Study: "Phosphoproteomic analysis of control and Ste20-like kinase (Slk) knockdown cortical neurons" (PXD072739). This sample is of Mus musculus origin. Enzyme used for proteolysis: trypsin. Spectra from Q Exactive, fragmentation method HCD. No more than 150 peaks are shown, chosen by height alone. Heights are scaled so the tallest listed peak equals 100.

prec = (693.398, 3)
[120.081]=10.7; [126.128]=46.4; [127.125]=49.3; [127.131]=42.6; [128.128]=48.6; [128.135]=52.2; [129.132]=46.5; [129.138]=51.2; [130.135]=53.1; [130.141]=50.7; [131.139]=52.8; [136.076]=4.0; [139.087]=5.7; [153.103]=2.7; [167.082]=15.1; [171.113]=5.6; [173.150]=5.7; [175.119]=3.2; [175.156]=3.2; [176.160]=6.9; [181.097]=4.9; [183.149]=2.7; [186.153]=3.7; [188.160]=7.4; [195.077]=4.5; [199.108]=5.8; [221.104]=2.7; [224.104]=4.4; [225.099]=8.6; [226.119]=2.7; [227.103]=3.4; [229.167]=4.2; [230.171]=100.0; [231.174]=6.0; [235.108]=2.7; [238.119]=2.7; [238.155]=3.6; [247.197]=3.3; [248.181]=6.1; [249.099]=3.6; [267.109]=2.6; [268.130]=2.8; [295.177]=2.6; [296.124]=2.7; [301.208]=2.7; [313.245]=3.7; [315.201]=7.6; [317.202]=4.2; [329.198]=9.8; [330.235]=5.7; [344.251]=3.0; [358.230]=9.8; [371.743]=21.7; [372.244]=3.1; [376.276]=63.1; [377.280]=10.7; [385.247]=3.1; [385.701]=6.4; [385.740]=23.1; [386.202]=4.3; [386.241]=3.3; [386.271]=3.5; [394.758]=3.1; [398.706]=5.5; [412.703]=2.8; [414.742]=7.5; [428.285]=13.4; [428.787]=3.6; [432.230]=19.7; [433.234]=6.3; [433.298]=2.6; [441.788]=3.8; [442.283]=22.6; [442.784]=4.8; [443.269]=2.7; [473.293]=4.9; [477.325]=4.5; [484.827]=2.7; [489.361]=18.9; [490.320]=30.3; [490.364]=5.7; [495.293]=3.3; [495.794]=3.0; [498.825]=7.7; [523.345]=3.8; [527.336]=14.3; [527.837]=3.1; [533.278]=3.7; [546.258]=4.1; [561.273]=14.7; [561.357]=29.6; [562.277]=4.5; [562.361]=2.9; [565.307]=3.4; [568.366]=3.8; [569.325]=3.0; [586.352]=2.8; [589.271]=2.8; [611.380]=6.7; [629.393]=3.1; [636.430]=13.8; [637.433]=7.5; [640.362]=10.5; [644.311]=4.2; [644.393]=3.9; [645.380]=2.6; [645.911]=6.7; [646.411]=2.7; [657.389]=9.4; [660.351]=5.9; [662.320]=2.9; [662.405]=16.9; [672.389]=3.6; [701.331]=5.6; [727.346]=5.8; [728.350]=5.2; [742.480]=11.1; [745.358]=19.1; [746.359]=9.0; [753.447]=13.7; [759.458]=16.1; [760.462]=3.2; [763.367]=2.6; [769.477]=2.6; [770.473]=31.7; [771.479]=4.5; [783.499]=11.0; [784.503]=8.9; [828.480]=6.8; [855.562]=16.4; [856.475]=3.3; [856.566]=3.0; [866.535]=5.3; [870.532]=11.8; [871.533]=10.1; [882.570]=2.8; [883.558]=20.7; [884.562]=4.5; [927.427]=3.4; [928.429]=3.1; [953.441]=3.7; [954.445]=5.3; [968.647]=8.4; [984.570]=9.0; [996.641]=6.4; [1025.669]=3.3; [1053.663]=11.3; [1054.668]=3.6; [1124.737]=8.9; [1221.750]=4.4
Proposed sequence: [+229.1629]-REAALILGVS[+79.9663]PTANK[+229.1629] 99%
Mods: a TMT 6/10/11-plex tag on the N-terminus, phosphorylation on S10 and a TMT 6/10/11-plex tag on K15; Elemental formula: C83[13C]8H159N22[15N]2O28P; Monoisotopic mass: 2077.1702 Da; Explained intensity: 68%; Backbone bonds with an ion: 12 of 14; Protein match: Mitochondrial import inner membrane translocase subunit TIM14 (Dnajc19, Q9CQV7); Location: 61-75; Organism: Mus musculus; Observed mass: 2077.172 Da; Order taken from the database: E2-A3, V9-S10
Peak assignments: 230.171 intact tag | 376.276 y1 | 130.135 reporter | 131.139 reporter | 128.135 reporter | 129.138 reporter | 130.141 reporter | 127.125 reporter | 128.128 reporter | 129.132 reporter | 126.128 reporter | 127.131 reporter | 770.473 b5 | 490.320 y2 | 561.357 y3 | 385.740 b5^2+ | 442.283 b6^2+ | 883.558 b6 | 662.405 y4 | 855.562 a6 | 759.458 y5 | 527.336 b8^2+ | 753.447 b5-NH3 | 1053.663 b8 | 742.480 a5 | 377.280 y1 isotope | 640.362 b4-NH3 | 329.198 b4^2+ | 657.389 b4 | 984.570 y8-H3PO4 | 968.647 a7 | 498.825 b7^2+ | 414.742 y6-H3PO4^2+ | 828.480 y6-H3PO4 | 611.380 b10-H3PO4^2+ | 996.641 b7 | 231.174 intact tag isotope | 199.108 internal PT | 171.113 internal LG | 866.535 b6-NH3 | 473.293 y2-NH3 | 181.097 internal PT-H2O | 442.784 b6^2+ isotope | 771.479 b5 isotope | 884.562 b6 isotope | 1221.750 b10-H3PO4 | 644.393 y4-H2O | 1054.668 b8 isotope | 386.271 b1 | 386.241 b5^2+ isotope | 1025.669 a8 | 760.462 y5 isotope | 527.837 b8^2+ isotope | 629.393 a4 | 569.325 b3-NH3 | 856.566 a6 isotope | 562.361 y3 isotope | 586.352 b3 | 645.380 y4-NH3